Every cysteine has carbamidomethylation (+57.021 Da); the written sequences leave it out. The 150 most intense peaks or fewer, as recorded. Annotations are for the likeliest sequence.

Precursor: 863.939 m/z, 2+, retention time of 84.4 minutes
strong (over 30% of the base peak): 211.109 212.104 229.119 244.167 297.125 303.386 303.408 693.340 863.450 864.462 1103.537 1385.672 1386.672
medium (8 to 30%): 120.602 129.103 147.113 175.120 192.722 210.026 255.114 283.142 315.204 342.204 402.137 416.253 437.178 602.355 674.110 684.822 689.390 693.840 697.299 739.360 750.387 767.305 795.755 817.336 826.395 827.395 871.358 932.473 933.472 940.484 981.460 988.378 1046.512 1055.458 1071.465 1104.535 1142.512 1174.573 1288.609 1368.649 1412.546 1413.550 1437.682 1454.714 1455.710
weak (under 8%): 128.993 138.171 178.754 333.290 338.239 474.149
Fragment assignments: y1 at 147.113, y2 at 244.167, y3 at 315.204, y4 at 416.253, y6 at 602.355, y7 at 689.390, y9 at 932.473, y10 at 1046.512, y11 at 1103.537, y12 at 1174.573, y13 at 1288.609, y14 at 1385.672, y14²⁺ at 693.340, b2 at 229.119, b3 at 342.204, y1-H2O at 129.103, y14-NH3 at 1368.649, y14-NH3²⁺ at 684.822, b2-H2O at 211.109, internal PN at 212.104, internal PNA at 283.142, y14²⁺+i at 693.840, y9+i at 933.472, y11+i at 1104.535, y14+i at 1386.672
Proposed sequence: (+42.01)-SVLPNAGNNESSVTAPK [0.99]
Backbone bonds with an ion: 13 of 16
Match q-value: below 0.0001
Protein's organism: Drosophila melanogaster
Neutral mass: 1725.863 Da

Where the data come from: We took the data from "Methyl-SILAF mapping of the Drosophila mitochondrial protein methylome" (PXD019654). The sample was prepared from Drosophila melanogaster. The protease here was trypsin. Acquired with HCD fragmentation.